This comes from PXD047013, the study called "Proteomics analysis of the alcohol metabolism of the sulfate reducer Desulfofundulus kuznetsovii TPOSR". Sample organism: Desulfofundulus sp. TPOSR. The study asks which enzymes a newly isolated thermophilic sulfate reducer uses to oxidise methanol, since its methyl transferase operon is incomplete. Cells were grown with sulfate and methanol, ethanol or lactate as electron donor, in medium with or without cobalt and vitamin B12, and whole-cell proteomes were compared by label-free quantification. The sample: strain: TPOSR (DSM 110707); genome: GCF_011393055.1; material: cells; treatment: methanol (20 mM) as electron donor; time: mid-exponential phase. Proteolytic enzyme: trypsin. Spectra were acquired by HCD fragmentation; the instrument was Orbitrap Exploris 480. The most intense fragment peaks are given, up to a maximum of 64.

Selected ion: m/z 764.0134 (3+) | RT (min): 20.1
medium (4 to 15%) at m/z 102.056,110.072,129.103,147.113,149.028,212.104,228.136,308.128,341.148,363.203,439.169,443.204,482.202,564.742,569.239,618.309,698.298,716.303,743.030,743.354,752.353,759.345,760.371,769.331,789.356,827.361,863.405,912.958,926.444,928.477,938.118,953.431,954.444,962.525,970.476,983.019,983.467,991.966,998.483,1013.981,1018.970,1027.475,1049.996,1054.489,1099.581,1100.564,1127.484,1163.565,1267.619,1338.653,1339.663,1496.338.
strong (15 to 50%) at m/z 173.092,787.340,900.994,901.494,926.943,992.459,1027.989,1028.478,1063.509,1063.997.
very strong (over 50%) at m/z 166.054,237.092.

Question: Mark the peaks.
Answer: y_1+ 166.054, y_2+ 237.092, y_3+ 308.128, y_4+ 439.169, y_8+ 953.431, y_10+ 1163.565, y_13++ 752.353, b_5+ 482.202, b_6+ 569.239, b_7+ 716.303, b_8+ 787.340, b_11+ 1127.484, b_17++ 926.444, b_18++ 991.966, b_19++ 1027.475, y_2-CH4SO+ 173.092, y_13-H2O++ 743.354, b_7-H2O+ 698.298, b_8-H2O+ 769.331, b_19-NH3++ 1018.970, b_20-NH3++ 1054.489, a_8+ 759.345, int. PN 212.104, int. PNE 341.148, int. HSFA 443.204, imm(E) 102.056, imm(H) 110.072

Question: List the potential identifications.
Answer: GTGEHSFAPNEPITREQMAAM[Oxidation] (99%)